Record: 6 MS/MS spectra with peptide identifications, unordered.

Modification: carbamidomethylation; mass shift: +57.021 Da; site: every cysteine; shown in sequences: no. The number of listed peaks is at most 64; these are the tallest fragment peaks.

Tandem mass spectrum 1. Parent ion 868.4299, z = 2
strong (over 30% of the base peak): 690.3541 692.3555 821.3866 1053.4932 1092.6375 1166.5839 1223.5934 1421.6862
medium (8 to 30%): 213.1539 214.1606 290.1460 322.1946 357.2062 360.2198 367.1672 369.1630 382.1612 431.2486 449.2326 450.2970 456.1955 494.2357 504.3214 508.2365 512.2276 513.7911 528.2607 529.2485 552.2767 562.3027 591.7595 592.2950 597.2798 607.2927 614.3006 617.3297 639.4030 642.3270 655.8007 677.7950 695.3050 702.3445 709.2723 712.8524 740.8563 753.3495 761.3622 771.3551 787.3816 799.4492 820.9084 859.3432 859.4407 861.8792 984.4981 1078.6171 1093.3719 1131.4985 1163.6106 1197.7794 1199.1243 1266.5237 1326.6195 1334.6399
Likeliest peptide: SLNPTGLMTMPVGDFR - 0.90
Matched intensity: 31% | Bonds covered: 7 of 15
Peak identities:
690.3541 → y6
821.3866 → y7
1421.6862 → y13
1053.4932 → y9
1223.5934 → y11
1166.5839 → y10
552.2767 → b6-H2O
702.3445 → y13-H2O++
859.4407 → prec-H2O++
494.2357 → y4

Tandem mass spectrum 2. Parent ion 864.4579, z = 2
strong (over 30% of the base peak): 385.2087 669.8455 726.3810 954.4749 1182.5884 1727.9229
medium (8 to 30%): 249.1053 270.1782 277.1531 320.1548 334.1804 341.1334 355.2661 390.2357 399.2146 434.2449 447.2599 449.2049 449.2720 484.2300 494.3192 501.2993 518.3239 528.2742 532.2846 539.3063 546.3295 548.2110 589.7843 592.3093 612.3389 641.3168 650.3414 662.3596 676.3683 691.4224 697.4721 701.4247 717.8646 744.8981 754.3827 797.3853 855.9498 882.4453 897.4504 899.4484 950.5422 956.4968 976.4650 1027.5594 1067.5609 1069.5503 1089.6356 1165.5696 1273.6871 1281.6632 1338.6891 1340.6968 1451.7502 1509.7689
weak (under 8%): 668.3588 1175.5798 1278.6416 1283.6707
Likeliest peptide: YIIGVDLGTQENIHR - 0.99
Matched intensity: 51% | Bonds covered: 9 of 14
Peak identities:
1182.5884 → y10
954.4749 → y8
669.8455 → y12++
726.3810 → y13++
385.2087 → internal IGVD
1338.6891 → y12
277.1531 → b2
855.9498 → prec-NH3++
447.2599 → b4
897.4504 → y7
546.3295 → b5
390.2357 → b3
1281.6632 → y11
1067.5609 → y9
1451.7502 → y13
717.8646 → y13-NH3++
539.3063 → y4
650.3414 → y5-H2O
1165.5696 → y10-NH3
668.3588 → y5

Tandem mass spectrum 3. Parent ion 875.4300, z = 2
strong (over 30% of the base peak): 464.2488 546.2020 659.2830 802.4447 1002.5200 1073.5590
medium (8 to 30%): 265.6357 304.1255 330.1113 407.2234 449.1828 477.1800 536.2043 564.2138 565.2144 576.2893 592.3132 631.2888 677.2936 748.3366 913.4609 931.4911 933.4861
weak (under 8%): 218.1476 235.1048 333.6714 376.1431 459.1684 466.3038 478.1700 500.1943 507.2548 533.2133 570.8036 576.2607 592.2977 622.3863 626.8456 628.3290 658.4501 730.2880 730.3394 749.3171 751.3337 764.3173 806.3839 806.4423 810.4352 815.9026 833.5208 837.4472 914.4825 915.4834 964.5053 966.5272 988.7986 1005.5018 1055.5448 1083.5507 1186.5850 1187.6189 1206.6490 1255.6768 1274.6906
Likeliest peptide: (-17.03)-QMSFSLAAEPIQGPYK - 0.99
Matched intensity: 64% | Bonds covered: 10 of 15
Peak identities:
546.2020 → b5-H2O
802.4447 → y7
1073.5590 → y10
1002.5200 → y9
659.2830 → b6-H2O
464.2488 → y4
677.2936 → b6
931.4911 → y8
449.1828 → a4
748.3366 → b7
330.1113 → b3
477.1800 → b4
564.2138 → b5
913.4609 → y8-H2O
407.2234 → y3
592.3132 → y5
459.1684 → b4-H2O
1255.6768 → y12-H2O
628.3290 → y12-H2O++
1055.5448 → y10-H2O

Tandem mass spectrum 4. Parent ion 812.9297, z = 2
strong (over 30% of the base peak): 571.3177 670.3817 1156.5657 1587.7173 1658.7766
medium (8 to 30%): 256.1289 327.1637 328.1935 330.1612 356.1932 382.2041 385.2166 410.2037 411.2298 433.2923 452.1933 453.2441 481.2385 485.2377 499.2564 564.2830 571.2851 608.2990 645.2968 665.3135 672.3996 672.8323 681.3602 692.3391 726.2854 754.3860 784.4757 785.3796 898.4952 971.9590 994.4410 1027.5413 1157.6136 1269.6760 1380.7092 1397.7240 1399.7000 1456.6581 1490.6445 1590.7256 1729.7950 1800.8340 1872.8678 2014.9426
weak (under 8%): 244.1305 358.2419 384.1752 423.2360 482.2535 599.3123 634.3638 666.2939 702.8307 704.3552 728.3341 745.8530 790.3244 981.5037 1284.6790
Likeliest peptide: VQQLEEDIVSVTHK - 0.99
Matched intensity: 25% | Bonds covered: 8 of 13
Peak identities:
571.3177 → y5
670.3817 → y6
1156.5657 → y10
385.2166 → y3
754.3860 → y13-H2O++
1380.7092 → y12-NH3
1397.7240 → y12
1027.5413 → y9
898.4952 → y8
356.1932 → b3
328.1935 → a3
1269.6760 → y11

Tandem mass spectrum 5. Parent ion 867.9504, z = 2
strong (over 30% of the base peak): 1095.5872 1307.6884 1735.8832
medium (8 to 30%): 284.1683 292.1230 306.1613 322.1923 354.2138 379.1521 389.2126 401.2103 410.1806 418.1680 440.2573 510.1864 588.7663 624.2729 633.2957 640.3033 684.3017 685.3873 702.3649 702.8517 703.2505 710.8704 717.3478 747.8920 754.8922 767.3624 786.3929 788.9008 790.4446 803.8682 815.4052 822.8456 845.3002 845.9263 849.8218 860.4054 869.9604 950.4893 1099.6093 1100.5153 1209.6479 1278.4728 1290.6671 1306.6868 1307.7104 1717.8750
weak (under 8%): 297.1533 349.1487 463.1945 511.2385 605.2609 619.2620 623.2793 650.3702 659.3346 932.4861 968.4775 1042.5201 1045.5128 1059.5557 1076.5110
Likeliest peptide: INSNPNPLVQMSVGHK - 0.90
Matched intensity: 25% | Bonds covered: 7 of 15
Peak identities:
1095.5872 → y10
1307.6884 → y12 M+1
786.3929 → y7
1306.6868 → y12
284.1683 → y2
702.3649 → y13-NH3++
640.3033 → b6
440.2573 → y4
1209.6479 → y11
710.8704 → y13++
1059.5557 → b10-H2O
623.2793 → b6-NH3
932.4861 → b9-NH3
297.1533 → b3-H2O

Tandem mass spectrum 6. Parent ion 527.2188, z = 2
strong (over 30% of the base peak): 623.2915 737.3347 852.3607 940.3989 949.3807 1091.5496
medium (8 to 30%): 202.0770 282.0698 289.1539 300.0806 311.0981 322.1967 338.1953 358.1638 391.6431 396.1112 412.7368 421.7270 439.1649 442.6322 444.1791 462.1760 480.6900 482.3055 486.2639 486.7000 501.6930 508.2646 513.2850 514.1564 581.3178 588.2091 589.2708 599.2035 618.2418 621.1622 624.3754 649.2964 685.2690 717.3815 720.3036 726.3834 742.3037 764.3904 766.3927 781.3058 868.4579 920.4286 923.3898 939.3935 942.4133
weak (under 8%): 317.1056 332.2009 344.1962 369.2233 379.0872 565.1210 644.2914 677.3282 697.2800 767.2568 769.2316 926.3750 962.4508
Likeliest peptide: NSDNDWFR - 0.99
Matched intensity: 30% | Bonds covered: 5 of 7
Peak identities:
852.3607 → y6
737.3347 → y5
623.2915 → y4
508.2646 → y3
939.3935 → y7
720.3036 → y5-NH3
300.0806 → b3-NH3
317.1056 → b3

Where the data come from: The biological source of the sample is Mus musculus. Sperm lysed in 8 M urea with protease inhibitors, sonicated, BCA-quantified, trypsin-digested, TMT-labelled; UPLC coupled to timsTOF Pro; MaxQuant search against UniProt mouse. Enzyme: trypsin. The mass spectrometer used for acquisition was timsTOF Pro. Fragment peaks have been charge-reduced to 1+ wherever their charge could be determined.